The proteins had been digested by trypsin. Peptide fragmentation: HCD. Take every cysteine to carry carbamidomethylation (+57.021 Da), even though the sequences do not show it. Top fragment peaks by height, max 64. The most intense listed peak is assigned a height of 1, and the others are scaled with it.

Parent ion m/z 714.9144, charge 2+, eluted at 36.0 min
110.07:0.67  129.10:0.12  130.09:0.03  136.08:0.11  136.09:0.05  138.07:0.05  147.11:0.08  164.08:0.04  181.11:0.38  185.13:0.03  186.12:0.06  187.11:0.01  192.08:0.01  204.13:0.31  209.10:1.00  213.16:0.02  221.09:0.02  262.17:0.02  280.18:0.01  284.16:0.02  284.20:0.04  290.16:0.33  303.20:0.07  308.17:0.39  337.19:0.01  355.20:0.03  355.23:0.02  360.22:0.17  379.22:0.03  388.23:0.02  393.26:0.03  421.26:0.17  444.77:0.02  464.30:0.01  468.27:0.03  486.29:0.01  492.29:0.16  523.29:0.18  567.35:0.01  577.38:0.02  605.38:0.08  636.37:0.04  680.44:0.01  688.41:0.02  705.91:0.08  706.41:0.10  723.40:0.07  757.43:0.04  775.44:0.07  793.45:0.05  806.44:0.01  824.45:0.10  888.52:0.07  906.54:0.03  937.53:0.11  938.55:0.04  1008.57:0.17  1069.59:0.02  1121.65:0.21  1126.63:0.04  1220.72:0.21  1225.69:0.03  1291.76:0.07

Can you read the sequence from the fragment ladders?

Taking the precursor at m/z 714.9144 with its charge of 2+, we get a neutral mass of 1427.814 Da.

The y series is read from the C-terminus and starts from water plus a proton (19.018):
y1 147.11: +128.09 = K
y2 204.13: +57.02 = G
y3 303.20: +99.07 = V
y4 360.22: +57.02 = G
y5 523.29: +163.07 = Y
y6 636.37: +113.08 = L/I
y7 723.40: +87.03 = S
y8 824.45: +101.05 = T
y9 937.53: +113.08 = L/I
y10 1008.57: +71.04 = A
y11 1121.65: +113.08 = L/I
y12 1220.72: +99.07 = V
y13 1291.76: +71.04 = A
Spacing between the final y ion and MH+: 137.06 = H

b series, reading in from the N-terminus, initial value a proton (1.007):
b2 209.10: +208.09 = possibly A + H (order not shown)
b3 308.17: +99.07 = V
b4 421.26: +113.09 = L/I
b5 492.29: +71.03 = A
b6 605.38: +113.09 = L/I
b8 793.45: +188.07 = possibly G + M, or S + T (order not shown)
b9 906.54: +113.09 = L/I
b11 1126.63: +220.09 = possibly G + Y (order not shown)
b12 1225.69: +99.06 = V
Subtracting water and the last b ion from MH+: 185.12 = possibly G + K (order not shown)

Matched to HAVIALTSIYGVGK, 1427.814 Da calc. The steps do not tell L from I, so the letters chosen there are not shown by the ladders.

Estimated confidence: confident
Interpreted peaks: imm H (110.07), y1-H2O (129.10), y1-NH3 (130.09), imm Y (136.08), y1 (147.11), a2 (181.11), internal-IA (185.13), y2-H2O (186.12), y2-NH3 (187.11), y2 (204.13), b2 (209.10), internal-VI (213.16), internal-YG (221.09), a3 (280.18), internal-AVI (284.20), b3-H2O (290.16), y3 (303.20), b3 (308.17), internal-AVIA (355.23), y4 (360.22), b8-H2O++ (388.23), a4 (393.26), b4 (421.26), b9-H2O++ (444.77), a5 (464.30), b5 (492.29), y5 (523.29), a6 (577.38), b6 (605.38), y6 (636.37), b7-H2O (688.41), p-H2O++ (705.91), p-H2O++ isotope (706.41), y7 (723.40), b8-H2O (775.44), b8 (793.45), y8-H2O (806.44), y8 (824.45), b9-H2O (888.52), b9 (906.54), y9 (937.53), y10 (1008.57), y11 (1121.65), b11 (1126.63), y12 (1220.72), b12 (1225.69), y13 (1291.76)